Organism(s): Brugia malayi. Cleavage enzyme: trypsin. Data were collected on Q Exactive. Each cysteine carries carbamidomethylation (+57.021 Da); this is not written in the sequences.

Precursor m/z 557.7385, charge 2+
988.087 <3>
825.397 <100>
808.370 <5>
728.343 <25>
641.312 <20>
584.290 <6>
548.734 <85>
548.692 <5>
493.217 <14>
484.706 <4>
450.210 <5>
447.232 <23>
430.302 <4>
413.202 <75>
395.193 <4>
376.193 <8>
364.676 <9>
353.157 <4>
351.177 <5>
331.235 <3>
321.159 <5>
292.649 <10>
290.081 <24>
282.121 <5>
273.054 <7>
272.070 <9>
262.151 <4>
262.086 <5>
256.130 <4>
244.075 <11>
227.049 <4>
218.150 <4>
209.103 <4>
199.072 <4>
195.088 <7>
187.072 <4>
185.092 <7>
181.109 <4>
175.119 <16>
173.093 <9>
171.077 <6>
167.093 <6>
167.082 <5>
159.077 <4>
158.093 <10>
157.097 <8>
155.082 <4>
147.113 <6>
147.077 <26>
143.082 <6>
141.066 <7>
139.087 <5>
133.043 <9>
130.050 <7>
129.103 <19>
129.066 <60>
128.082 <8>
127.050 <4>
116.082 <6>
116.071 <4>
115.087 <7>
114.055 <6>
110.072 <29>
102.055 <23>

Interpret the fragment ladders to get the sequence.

Since the precursor at m/z 557.7385 has charge 2+, its neutral mass is 1113.462 Da.

y ladder, starting at 19.018 for water plus a proton, read from the C-terminus:
y1 175.119: +156.101 = R
y2 262.151: +87.032 = S
y3 376.193: +114.042 = N
y4 447.232: +71.039 = A
y5 584.290: +137.058 = H
y6 641.312: +57.022 = G
y7 728.343: +87.031 = S
y8 825.397: +97.054 = P
From the last y ion up to MH+: 289.07 = a gap, perhaps C(+57.02) + E

Sequence with mass gaps: (289.07 Da)PSGHANSR.

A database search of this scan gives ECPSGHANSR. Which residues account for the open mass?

EC(+57.02) weighs 289.073, for the gap of 289.07.
Whole peptide: calculated 1113.462 Da, measured 1113.462.

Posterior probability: 0.99
Peak assignments: a1 (102.055), Imm-H (110.072), Imm-C(cam) (133.043), PS-28 internal (157.097), y1-17 (158.093), PS-18 internal (167.082), GH-28 internal (167.093), y1 (175.119), HA-28 internal (181.109), PS internal (185.092), GH internal (195.088), HA internal (209.103), a2 (262.086), y2 (262.151), b2-18 (272.070), SGH internal (282.121), b2 (290.081), y5(2+) (292.649), y6(2+) (321.159), SGHA internal (353.157), y7(2+) (364.676), y3 (376.193), y8(2+) (413.202), y4 (447.232), PSGHA internal (450.210), y9-17(2+) (484.706), y9(2+) (493.217), precursor-18(2+) (548.734), y5 (584.290), y6 (641.312), y7 (728.343), y8-17 (808.370), y8 (825.397)